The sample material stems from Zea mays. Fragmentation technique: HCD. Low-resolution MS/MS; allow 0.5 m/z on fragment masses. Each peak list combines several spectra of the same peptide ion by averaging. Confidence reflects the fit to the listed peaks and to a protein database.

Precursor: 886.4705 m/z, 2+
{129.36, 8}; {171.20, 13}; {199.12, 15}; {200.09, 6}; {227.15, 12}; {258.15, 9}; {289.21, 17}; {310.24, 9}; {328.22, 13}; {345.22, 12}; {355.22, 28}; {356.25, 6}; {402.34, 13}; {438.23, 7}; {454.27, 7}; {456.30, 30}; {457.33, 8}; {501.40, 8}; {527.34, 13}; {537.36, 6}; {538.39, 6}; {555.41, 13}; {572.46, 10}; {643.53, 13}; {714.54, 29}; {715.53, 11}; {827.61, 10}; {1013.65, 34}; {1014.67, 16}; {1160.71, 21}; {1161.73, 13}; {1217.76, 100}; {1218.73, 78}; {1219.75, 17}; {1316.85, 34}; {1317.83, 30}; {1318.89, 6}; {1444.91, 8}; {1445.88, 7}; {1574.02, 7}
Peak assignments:
mz,ion
171.20,a(2)
199.12,b(2)
289.21,y(3)
310.24,b(3)-H2O
328.22,b(3)
402.34,y(4)
438.23,b(4)-H2O
456.30,b(4)
457.33,b(4) M+1
501.40,y(5)
527.34,a(5)
537.36,b(5)-H2O
555.41,b(5)
572.46,y(6)
643.53,y(7)
714.54,y(8)
715.53,y(8) M+1
827.61,y(9)
1013.65,y(11)
1014.67,y(11) M+1
1160.71,y(12)
1161.73,y(12) M+1
1217.76,y(13)
1218.73,y(13) M+1
1316.85,y(14)
1317.83,y(14) M+1
1444.91,y(15)
1445.88,y(15) M+1
1574.02,y(16)
Candidate peptides:
  TPEQVGFEGIAAAVIGGR, 99%
Modifications: none
Bond coverage: 13 of 17